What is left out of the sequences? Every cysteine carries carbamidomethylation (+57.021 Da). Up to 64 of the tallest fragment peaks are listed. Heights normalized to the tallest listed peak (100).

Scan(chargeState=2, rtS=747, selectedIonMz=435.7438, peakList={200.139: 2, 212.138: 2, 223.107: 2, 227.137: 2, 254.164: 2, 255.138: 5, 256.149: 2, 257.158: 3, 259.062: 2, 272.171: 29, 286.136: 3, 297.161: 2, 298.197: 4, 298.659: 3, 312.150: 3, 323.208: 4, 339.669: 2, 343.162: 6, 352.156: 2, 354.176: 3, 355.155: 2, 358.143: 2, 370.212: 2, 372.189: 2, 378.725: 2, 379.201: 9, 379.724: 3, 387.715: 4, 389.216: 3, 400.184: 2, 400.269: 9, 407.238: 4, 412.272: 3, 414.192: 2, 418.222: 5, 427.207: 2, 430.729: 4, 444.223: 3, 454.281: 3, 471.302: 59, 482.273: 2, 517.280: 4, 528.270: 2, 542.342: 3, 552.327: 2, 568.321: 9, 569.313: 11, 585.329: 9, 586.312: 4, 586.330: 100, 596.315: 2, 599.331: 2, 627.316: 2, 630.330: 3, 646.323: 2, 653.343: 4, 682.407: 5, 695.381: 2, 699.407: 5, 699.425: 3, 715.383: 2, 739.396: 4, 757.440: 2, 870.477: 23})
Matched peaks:
y(5)	586.33
y(4)	471.30
y(2)	272.17
precursor	870.48
y(5)-NH3	569.31
y(3)	400.27
y(5)-H2O	568.32
int(GGLD)	343.16
y(6)	699.41
y(7)-NH3	739.40
y(8)++	407.24
y(4)-NH3	454.28
y(7)++	378.73
y(7)-NH3++	370.21
int(AK)	200.14
b(5)	400.18
a(5)	372.19
Rank 1: GGGLDAKPR
Posterior probability: 0.99
Monoisotopic mass: 869.4719 Da
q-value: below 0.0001
From protein: Exopolyphosphatase GppA (CCNA_01686, A0A0H3C8J7)
Residues: 171-179

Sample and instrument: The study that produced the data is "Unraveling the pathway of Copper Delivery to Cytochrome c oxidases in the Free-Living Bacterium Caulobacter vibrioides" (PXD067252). The sample was sourced from Caulobacter vibrioides NA1000. Experimental condition: strain: NA1000; material: whole cells. Protein digestion was performed with trypsin. Measurements were performed with timsTOF Pro as the instrument.